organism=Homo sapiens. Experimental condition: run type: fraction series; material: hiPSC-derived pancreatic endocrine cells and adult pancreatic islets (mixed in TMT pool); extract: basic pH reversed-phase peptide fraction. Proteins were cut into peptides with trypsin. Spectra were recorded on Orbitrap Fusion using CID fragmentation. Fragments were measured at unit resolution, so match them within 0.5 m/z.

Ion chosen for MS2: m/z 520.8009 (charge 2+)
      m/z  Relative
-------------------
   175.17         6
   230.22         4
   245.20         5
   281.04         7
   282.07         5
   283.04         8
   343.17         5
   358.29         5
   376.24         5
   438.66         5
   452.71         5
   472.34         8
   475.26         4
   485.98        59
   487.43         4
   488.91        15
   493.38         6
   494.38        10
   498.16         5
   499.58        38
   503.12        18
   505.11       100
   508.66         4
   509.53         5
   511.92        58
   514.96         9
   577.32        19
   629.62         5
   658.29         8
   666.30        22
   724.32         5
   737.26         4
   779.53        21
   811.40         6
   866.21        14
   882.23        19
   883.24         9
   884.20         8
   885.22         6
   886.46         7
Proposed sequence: [TMT6plex]-SSVYLSR, confident, 98%
Modified residues: a TMT 6/10/11-plex tag on the N-terminus
Molecular formula: C43[13C]4H78N11[15N]O14
Monoisotopic mass: 1039.5865 Da
Mass error: +0.7 ppm
Intensity explained: 29%
Bonds covered: 5 of 6
Measured neutral mass: 1039.587 Da
Order not fixed by the main ion series: S2-V3
Matched peaks:
175.17 y1+
245.20 y2-NH3+
358.29 y3-NH3+
376.24 a2+
475.26 a3+
503.12 b3+
511.92 precursor-H2O++
666.30 b4+
724.32 y6+
779.53 b5+
866.21 b6+